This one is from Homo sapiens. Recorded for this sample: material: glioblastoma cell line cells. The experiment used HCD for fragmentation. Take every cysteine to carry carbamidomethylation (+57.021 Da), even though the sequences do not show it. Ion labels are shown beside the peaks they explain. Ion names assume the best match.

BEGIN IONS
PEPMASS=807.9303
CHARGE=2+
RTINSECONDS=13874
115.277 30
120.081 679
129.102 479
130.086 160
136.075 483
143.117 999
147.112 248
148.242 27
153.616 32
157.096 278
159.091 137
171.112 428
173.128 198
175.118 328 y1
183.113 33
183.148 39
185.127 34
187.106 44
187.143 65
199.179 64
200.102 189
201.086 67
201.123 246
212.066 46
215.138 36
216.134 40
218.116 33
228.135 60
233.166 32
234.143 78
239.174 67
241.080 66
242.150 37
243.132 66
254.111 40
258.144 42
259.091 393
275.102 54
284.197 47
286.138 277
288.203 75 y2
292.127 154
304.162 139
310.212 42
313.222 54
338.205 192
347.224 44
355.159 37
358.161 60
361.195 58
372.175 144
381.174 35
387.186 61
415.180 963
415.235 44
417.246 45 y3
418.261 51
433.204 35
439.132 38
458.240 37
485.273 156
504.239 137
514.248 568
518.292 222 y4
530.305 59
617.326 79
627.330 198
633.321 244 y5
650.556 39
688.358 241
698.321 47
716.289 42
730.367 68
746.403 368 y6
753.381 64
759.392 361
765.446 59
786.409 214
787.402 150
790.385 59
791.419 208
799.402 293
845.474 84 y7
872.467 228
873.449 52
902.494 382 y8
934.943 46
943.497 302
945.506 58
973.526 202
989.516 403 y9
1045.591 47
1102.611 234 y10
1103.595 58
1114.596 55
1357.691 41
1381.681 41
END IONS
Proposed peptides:
* [Acetyl]-IEEVLSGVLDTELR (0.99)
PTMs: acetylation on the N-terminus
Molecular formula: C70H119N17O26
Calculated monoisotopic mass: 1613.8512 Da
Source protein: Protein SON (SON, P18583)
Species: Homo sapiens
Order not shown by the fragments: I1-V4